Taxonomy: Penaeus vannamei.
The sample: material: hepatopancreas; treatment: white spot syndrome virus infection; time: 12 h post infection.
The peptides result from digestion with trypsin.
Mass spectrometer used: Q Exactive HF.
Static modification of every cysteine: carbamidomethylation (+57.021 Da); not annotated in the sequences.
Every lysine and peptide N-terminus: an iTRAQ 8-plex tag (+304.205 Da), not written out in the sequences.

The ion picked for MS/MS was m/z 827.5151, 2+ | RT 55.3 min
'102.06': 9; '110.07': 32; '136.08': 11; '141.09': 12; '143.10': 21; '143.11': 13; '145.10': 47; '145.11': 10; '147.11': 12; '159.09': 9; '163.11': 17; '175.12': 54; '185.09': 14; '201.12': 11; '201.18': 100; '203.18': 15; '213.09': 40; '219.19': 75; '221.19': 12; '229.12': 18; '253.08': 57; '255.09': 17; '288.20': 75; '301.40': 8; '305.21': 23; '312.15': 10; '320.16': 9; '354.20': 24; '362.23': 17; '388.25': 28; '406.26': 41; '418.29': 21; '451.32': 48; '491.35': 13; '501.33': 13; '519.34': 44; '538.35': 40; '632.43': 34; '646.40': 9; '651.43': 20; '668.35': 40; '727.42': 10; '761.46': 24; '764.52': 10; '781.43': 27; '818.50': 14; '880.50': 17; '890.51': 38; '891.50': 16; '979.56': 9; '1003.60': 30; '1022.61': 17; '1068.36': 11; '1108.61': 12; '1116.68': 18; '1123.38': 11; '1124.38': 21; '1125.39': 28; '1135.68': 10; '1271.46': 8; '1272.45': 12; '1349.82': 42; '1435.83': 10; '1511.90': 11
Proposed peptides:
  TLIEELLSK, 99%
Elemental formula: C61[13C]14H132N16[15N]2O22
Monoisotopic mass: 1653.0174 Da
Mass error: -1.1 ppm
Cleavages seen: 8 of 8
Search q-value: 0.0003
Precursor neutral mass: 1653.016 Da
Stretches of unproven order: none
Fragment assignments:
102.06  imm E
406.26  b(1)
451.32  y(1)
491.35  a(2)
501.33  b(2)-H2O
519.34  b(2)
538.35  y(2)
632.43  b(3)
651.43  y(3)
761.46  b(4)
764.52  y(4)
818.50  prec-H2O^2+
890.51  b(5)
1003.60  b(6)
1022.61  y(6)
1116.68  b(7)
1135.68  y(7)